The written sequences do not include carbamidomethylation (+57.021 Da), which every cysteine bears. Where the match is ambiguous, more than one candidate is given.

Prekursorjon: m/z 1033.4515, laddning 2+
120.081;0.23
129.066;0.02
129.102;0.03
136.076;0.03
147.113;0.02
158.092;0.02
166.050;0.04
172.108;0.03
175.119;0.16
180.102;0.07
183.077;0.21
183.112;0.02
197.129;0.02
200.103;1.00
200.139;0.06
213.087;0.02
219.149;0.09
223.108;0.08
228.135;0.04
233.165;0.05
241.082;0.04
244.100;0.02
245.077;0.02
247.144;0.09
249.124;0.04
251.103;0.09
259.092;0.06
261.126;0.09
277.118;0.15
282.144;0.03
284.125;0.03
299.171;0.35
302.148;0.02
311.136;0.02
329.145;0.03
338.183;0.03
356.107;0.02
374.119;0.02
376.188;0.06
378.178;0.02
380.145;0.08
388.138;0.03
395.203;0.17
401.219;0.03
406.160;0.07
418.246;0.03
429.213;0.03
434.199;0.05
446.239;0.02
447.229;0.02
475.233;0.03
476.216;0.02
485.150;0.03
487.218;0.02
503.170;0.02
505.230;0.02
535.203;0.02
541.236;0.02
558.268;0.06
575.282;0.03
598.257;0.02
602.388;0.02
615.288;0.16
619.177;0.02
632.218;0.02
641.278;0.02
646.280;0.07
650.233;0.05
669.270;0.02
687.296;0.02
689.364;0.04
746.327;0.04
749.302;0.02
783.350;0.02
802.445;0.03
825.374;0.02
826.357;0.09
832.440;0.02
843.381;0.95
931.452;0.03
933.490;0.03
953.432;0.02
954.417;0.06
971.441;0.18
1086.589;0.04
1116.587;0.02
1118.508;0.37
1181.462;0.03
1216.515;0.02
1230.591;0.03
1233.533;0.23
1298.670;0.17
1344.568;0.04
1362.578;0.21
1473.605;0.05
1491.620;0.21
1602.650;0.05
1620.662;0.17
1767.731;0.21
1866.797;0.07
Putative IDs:
* AQVFEEEDFQPMGYGYR, 99%
Modifications: none | Molecular formula: C93H128N22O30S | Calculated mass: 2064.8887 Da | Error: -0.1 ppm | Bond coverage: 15 of 16 | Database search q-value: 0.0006 | Order not fixed by the main ion series: A1-Q2
Peak assignments:
* 200.103 = b2+
* 843.381 = y7+
* 1118.508 = y9+
* 299.171 = b3+
* 1233.533 = y10+
* 120.081 = F immonium
* 183.077 = b2-NH3+
* 1767.731 = y14+
* 1491.620 = y12+
* 1362.578 = y11+
* 971.441 = y8+
* 1620.662 = y13+
* 395.203 = y3+
* 175.119 = y1+
* 615.288 = y5+
* 277.118 = int FE
* 247.144 = int VF
* 826.357 = y7-NH3+
* 219.149 = int VF-CO
* 406.160 = int FEE
* 1866.797 = y15+
* 558.268 = y4+
* 376.188 = int VFE
* 954.417 = y8-NH3+
* 259.092 = int EE
* 200.139 = int QV-CO
* 1602.650 = y13-H2O+
* 1473.605 = y12-H2O+
* 228.135 = int QV
* 746.327 = y6+
* 241.082 = int EE-H2O
* 1344.568 = y11-H2O+
* 249.124 = int FE-CO
* 388.138 = int EEE
* 575.282 = b5+
* 338.183 = y2+
* 282.144 = b3-NH3+
* 418.246 = a4+
* 172.108 = a2+
* 136.076 = Y immonium
* 429.213 = b4-NH3+
* 446.239 = b4+
* 378.178 = y3-NH3+
* 374.119 = int EED
* 245.077 = int ED
* 356.107 = int EED-H2O
* 535.203 = int FEEE
* 669.270 = int PMGYGY
* 598.257 = y5-NH3+
* 158.092 = y1-NH3+
* 505.230 = int VFEE
* 687.296 = b6-NH3+
* 1216.515 = y10-NH3+
* 541.236 = y4-NH3+

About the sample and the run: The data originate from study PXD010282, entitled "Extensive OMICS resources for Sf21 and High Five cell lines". The study covers Spodoptera frugiperda and Trichoplusia ni. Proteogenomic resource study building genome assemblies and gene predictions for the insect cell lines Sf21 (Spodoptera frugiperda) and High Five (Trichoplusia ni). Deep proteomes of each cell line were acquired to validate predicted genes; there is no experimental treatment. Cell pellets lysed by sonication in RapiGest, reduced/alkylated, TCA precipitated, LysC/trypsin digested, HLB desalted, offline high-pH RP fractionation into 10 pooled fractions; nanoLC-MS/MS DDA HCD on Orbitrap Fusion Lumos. Sample details: strain: Sf21; material: cells; extract: tryptic peptides, high pH reversed-phase prefractionated; method: MaxQuant Andromeda peak list, HCD FTMS. Digest: trypsin. The software merged each recognised isotope cluster into one peak at charge 1.